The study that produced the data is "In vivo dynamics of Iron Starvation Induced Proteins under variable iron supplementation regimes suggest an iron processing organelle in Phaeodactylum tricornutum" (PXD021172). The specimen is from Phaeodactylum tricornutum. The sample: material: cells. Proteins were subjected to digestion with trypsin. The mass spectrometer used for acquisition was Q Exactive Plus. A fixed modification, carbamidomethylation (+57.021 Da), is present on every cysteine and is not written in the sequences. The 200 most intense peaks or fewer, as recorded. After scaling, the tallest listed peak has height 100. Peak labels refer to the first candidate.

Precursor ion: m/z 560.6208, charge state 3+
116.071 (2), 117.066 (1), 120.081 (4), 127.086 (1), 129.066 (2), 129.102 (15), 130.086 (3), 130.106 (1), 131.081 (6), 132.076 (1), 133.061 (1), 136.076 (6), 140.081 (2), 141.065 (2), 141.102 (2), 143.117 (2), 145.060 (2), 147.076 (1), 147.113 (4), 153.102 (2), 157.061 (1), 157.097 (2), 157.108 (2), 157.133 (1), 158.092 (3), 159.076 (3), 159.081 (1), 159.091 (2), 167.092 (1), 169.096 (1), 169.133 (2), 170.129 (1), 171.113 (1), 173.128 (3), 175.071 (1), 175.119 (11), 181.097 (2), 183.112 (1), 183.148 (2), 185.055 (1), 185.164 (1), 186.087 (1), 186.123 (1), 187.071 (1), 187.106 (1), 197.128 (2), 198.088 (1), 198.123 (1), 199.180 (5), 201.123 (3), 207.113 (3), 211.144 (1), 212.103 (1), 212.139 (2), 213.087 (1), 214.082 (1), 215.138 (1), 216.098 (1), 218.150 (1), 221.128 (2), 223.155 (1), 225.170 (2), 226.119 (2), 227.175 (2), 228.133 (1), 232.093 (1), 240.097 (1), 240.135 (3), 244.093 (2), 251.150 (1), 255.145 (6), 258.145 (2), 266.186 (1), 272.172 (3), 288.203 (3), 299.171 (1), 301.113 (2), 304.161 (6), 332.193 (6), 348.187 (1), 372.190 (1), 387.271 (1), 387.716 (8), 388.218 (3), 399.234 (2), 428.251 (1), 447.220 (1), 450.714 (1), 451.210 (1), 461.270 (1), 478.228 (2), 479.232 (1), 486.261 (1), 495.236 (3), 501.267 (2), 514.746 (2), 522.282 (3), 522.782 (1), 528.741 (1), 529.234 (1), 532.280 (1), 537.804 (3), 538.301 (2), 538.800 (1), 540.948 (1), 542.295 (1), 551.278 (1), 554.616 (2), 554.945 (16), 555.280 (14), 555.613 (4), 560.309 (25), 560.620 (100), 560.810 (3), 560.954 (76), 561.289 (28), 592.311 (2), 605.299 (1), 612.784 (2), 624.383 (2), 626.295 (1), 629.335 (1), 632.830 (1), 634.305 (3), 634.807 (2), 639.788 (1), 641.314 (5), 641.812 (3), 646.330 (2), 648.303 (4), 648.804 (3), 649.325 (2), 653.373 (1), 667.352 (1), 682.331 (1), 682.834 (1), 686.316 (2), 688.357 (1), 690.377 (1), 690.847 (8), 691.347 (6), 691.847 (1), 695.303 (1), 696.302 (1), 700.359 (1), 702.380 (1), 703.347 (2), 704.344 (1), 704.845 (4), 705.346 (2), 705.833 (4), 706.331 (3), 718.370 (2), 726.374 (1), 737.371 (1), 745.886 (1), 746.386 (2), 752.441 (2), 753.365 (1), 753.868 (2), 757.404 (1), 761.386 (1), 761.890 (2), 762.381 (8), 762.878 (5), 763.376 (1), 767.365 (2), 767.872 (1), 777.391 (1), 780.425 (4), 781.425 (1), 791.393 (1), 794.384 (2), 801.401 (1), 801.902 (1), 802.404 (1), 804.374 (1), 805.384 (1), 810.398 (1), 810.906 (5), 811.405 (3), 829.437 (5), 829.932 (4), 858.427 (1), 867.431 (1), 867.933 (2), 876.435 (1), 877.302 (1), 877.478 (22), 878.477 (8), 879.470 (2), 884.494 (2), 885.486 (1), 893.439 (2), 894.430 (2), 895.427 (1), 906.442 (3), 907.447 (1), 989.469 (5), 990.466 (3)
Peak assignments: 175.119 y1 | 272.172 y2 | 624.383 y6 | 752.441 y8 | 641.314 y12^2 | 705.833 y13^2 | 762.381 y14^2 | 399.234 b3 | 649.325 b5 | 777.391 b6 | 528.741 b9^2 | 612.784 b11^2 | 648.303 b12^2 | 704.845 b13^2 | 753.365 b14^2 | 157.108 y1-H2O | 158.092 y1-NH3 | 255.145 y2-NH3 | 753.868 y14-NH3^2 | 127.086 b2-NH3^2 | 639.788 b12-NH3^2 | 554.616 parent-H2O^3 | 554.945 parent-NH3^3 | 560.620 parent^3 | 226.119 GAP internal | 240.135 APA internal | 136.076 Imm-Y | 555.280 parent-NH3^3 isotope | 555.613 parent-NH3^3 2nd isotope | 560.954 parent^3 isotope | 561.289 parent^3 2nd isotope | 641.812 y12^2 isotope | 648.804 b12^2 isotope | 705.346 b13^2 isotope | 706.331 y13^2 isotope | 762.878 y14^2 isotope | 763.376 y14^2 2nd isotope
Ranked matches: {"RIESYQEGAPAAIPR and a sodium ion in place of a proton (+21.982 Da), position not fixed by the fragments": "90%"}
Protein: Carbonic anhydrase (CA, Q945G8) | Position in protein: 225-239 | Species: Phaeodactylum tricornutum | Precursor neutral mass: 1678.841 Da